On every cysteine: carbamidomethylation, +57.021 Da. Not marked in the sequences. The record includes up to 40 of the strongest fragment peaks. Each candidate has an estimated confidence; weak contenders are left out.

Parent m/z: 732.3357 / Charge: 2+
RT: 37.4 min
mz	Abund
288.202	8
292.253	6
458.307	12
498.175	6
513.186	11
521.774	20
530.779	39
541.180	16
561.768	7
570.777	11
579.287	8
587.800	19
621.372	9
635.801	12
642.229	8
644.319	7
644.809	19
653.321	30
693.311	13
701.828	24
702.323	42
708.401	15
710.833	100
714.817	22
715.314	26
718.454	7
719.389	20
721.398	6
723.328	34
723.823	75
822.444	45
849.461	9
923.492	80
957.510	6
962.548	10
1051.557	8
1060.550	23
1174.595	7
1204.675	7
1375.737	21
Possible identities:
1. [Carbamyl]-DMNHTNSYGIIR [99%]
Modified residues: carbamylation on the N-terminus; Calculated mass: 1462.6623 Da; Mass error: -3.7 ppm; Organism: Homo sapiens; Residues whose order the peaks leave open: G9-I10, I11-R12
Assignments: y8 = 923.492 | p-NH3++ = 723.823 | y7 = 822.444 | y9++ = 530.779 | p-H2O++ = 723.328 | y11++ = 653.321 | y9 = 1060.550 | y9-H2O++ = 521.774 | y11-NH3++ = 644.809 | y10++ = 587.800 | b4 = 541.180 | y6 = 708.401 | y4 = 458.307 | a4 = 513.186 | y5 = 621.372 | b5 = 642.229 | y10-NH3++ = 579.287 | y2 = 288.202 | y10 = 1174.595 | y11-H2O++ = 644.319

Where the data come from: This sample is of Homo sapiens origin. Recorded for this sample: strain: BT-474; material: cultured breast cancer cells; extract: full proteome, hydrophilic strong anion exchange fractionation; fraction: 8. The sample was digested using trypsin. Fragmentation = HCD.